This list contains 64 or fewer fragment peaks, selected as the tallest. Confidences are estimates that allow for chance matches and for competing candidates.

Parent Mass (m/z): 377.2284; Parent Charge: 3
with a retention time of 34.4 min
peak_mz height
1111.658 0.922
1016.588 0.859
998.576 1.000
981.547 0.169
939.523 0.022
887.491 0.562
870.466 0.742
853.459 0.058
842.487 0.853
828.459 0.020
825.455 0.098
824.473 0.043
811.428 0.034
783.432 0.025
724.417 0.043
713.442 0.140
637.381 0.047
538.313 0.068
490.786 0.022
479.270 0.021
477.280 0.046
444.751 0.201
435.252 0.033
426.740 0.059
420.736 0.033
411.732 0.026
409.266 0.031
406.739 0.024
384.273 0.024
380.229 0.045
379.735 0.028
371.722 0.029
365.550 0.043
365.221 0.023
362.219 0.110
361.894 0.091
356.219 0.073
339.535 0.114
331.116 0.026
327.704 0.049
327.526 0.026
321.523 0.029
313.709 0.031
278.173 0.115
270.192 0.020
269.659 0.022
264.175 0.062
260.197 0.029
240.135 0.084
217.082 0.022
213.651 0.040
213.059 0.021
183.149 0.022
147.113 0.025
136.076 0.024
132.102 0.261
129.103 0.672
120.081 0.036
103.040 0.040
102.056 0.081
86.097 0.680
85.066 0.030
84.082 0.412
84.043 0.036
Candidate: RLREVSEKL
Posterior probability: 0.99
Not ruled out: none in contention
PTMs: none | Formula: C48H88N16O15 | Monoisotopic mass: 1128.6615 Da | Mass error: +1.6 ppm | Explained intensity: 35% | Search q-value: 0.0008 | Neutral mass: 1128.663 Da | Stretches of unproven order: R1-L2, S6-E7
Peak annotations: 84.043 E-H2O immonium; 84.082 K-NH3 immonium; 86.097 L/I immonium; 102.056 E immonium; 132.102 y1; 213.651 b3^2; 217.082 int SE; 260.197 y2; 269.659 b4-NH3^2; 270.192 b2; 278.173 b4^2; 327.704 b5^2; 362.219 b6-H2O^2; 409.266 b3-NH3; 426.740 b7-H2O^2; 490.786 b8-H2O^2; 538.313 b4-NH3; 637.381 b5-NH3; 724.417 b6-NH3; 853.459 b7-NH3; 981.547 b8-NH3; 998.576 b8

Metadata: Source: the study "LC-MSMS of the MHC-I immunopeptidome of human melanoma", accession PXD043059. The biological material was derived from Homo sapiens. Sample conditions: extract: MHC class I immunoprecipitated peptides. Digestion: none; peptides measured without protease treatment. The instrument in this experiment was orbitrap.